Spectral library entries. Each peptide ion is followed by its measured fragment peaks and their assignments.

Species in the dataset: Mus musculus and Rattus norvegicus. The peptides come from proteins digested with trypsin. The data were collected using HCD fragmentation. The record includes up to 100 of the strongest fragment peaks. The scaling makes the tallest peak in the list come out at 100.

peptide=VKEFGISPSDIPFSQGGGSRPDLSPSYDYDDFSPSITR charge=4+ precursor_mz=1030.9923
120.081 (28) (imm(F))
126.055 (7)
129.102 (12)
136.075 (65) (imm(Y))
138.055 (12)
157.097 (7) (SP-CO internal)
167.082 (6) (SP-H2O internal)
168.066 (6)
175.119 (15) (y1+)
185.092 (14) (SP internal)
204.086 (16)
217.134 (18) (PF-CO internal)
228.171 (7) (b2+)
245.129 (11) (PF internal)
251.103 (12) (SY internal)
276.166 (16) (y2+)
279.096 (14) (YD internal)
287.171 (14) (y5++)
300.118 (15) (PSD internal)
302.365 (6)
302.405 (6)
332.161 (8) (PFS internal)
385.209 (8) (ISPS internal)
387.152 (15) (SPSD internal)
394.124 (11) (DYD internal)
413.204 (8) (PSDI internal)
460.218 (8) (PFSQ internal)
463.181 (24) (PSYD internal)
472.240 (8)
476.283 (11) (y4+)
500.235 (14)
573.334 (100) (y5+)
575.325 (10)
603.316 (8)
660.365 (88) (y6+)
674.385 (26) (b6+)
741.270 (8) (PSYDYD internal)
761.417 (23) (b7+)
807.433 (55) (y7+)
809.426 (12)
831.866 (10) (y14++)
832.366 (18) (y14++ 13C)
856.297 (7)
874.408 (7)
875.399 (14)
922.460 (49) (y8+)
983.787 (13)
984.109 (12)
984.458 (6)
992.005 (11)
999.471 (6)
1011.496 (6)
1013.525 (6)
1014.496 (9)
1024.011 (6) (b20++)
1024.520 (10) (b20++ 13C)
1037.486 (65) (y9+)
1042.504 (6)
1060.529 (33) (b10+)
1071.972 (7)
1130.555 (12)
1155.606 (7) (b11-H2O+)
1156.603 (7) (b11-H2O+ 13C)
1157.575 (7)
1173.611 (49) (b11+)
1187.092 (10)
1188.558 (8)
1189.025 (6)
1200.552 (32) (y10+)
1216.579 (11)
1217.059 (21)
1221.109 (9) (b24-H2O++)
1230.122 (15) (b24++)
1230.608 (38) (b24++ 13C)
1245.066 (18) (y23++)
1245.566 (47) (y23++ 13C)
1286.615 (8)
1287.624 (10)
1289.583 (7)
1301.092 (7)
1309.601 (15)
1313.650 (6) (b26-NH3++)
1315.589 (19)
1316.573 (20)
1322.655 (10)
1344.108 (9)
1352.606 (7) (y25++)
1353.117 (23)
1404.188 (6)
1417.697 (10)
1426.127 (6)
1427.153 (9)
1461.771 (23)
1462.162 (26)
1462.700 (9)
1466.170 (7)
1466.652 (8)
1475.184 (14)
1475.678 (28)
1476.637 (6)
Confidence: very high, 99%